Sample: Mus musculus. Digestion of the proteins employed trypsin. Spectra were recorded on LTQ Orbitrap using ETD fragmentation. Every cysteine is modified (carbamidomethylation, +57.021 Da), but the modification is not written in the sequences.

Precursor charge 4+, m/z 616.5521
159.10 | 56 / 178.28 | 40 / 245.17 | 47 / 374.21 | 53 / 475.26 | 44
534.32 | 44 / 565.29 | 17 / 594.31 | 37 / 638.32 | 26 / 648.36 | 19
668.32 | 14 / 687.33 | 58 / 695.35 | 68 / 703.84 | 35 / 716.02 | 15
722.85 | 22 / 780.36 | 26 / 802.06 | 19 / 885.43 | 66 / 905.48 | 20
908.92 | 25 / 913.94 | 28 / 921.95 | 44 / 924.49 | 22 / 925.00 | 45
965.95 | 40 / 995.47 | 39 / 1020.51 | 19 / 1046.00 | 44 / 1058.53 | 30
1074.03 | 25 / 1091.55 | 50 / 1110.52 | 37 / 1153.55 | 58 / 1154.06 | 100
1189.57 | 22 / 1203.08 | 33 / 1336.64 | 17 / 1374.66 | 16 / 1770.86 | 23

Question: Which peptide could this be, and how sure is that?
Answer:
- ARETYGLPDAM[Oxidation]PASWHNLVYR, probability 99%

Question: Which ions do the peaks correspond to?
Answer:
159.10,z(1)
245.17,c(2)
374.21,c(3)
475.26,c(4)
534.32,z(4)
565.29,z(9)^2+
638.32,c(5)
648.36,z(5)
668.32,c(12)^2+
687.33,z(11)^2+
695.35,c(6)
703.84,c(13)^2+
722.85,z(12)^2+
780.36,z(13)^2+
885.43,z(15)^2+
905.48,c(8)
908.92,c(16)^2+
913.94,z(16)^2+
965.95,c(17)^2+
995.47,z(17)^2+
1020.51,c(9)
1046.00,z(18)^2+
1058.53,z(8)
1091.55,c(10)
1110.52,z(19)^2+
1153.55,c(20)^2+
1154.06,c(20)^2+ 13C
1374.66,z(11)+1
1770.86,z(15)+1

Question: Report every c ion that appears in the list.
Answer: c2, c3, c4, c5, c6, c8, c9, c10, c12, c13, c16, c17 and c20.

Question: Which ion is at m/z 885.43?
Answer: The identity of the m/z 885.43 peak is z(15)^2+: the last 15 residues (LPDAMPASWHNLVYR), charge 2+.